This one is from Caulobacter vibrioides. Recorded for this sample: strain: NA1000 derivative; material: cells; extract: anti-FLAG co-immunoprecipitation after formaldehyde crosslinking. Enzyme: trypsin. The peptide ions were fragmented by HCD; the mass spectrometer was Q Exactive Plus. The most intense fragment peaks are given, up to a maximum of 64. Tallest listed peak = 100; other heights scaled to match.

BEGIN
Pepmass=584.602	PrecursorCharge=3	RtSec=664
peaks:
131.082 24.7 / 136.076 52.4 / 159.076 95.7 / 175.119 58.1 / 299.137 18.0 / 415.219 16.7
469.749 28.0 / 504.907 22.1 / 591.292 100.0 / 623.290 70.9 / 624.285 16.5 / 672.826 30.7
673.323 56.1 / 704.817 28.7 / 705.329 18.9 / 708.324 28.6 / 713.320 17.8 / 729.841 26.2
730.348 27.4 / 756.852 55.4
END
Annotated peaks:
175.12 y1 +R
623.29 y11^2
704.82 y12^2 +Y
159.08 b2 +TG
591.29 y11-CH4SO^2
672.83 y12-CH4SO^2
131.08 a2
136.08 imm Y
Matches:
1) TGANYGADNQM(ox)RPGQR	0.90
Molecular formula: C69H110N26O26S; Explained intensity: 58%; Protein: Glucoamylase (CCNA_02365, A0A0H3C8W2); Location: 645-660; Taxon: Caulobacter vibrioides; Observed mass: 1750.784 Da